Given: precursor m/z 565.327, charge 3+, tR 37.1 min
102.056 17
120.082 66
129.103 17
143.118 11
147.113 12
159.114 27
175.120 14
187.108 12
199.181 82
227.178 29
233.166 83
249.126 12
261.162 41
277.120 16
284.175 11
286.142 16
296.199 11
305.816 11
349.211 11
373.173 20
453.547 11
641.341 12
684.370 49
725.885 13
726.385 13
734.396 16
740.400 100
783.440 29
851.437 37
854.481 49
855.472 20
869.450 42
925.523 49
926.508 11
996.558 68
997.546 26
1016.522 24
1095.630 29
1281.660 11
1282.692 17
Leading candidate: ILSVGEVAAAVTVEAHK [99%]
Modified residues: none | Molecular formula: C75H128N20O24 | Calculated mass: 1692.9410 Da | Share of listed intensity explained: 52% | Bonds covered: 10 of 16 | Source protein: Large ribosomal subunit protein uL15 (rplO, A0A4P6HP19) | Residues: 112-128 | Order taken from the database: S3-V4, G5-E6, T12-A15
Assigned peaks:
  102.056 E immonium
  129.103 y1-H2O
  147.113 y1
  159.114 int SV-CO
  187.108 int SV
  199.181 a2
  227.178 b2
  284.175 y2
  286.142 int VGE
  296.199 b3-H2O
  373.173 int SVGE
  641.341 y13^2+
  684.370 y6
  725.885 y15-NH3^2+
  726.385 y15-NH3^2+ M+1
  734.396 y15^2+
  783.440 y7
  854.481 y8
  925.523 y9
  996.558 y10
  1095.630 y11
  1281.660 y13

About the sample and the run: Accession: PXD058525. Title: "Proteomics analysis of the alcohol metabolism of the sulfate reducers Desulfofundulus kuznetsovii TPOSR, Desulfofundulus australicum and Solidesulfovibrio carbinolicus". Experimental condition: material: cells; genotype: wild type; treatment: electron donor: methanol; dose: 20 mM; medium: sulfate basal medium with cobalt and vitamin B12; time: mid-exponential phase. Digestion was done with trypsin. Run on Orbitrap Exploris 480, fragmented with HCD.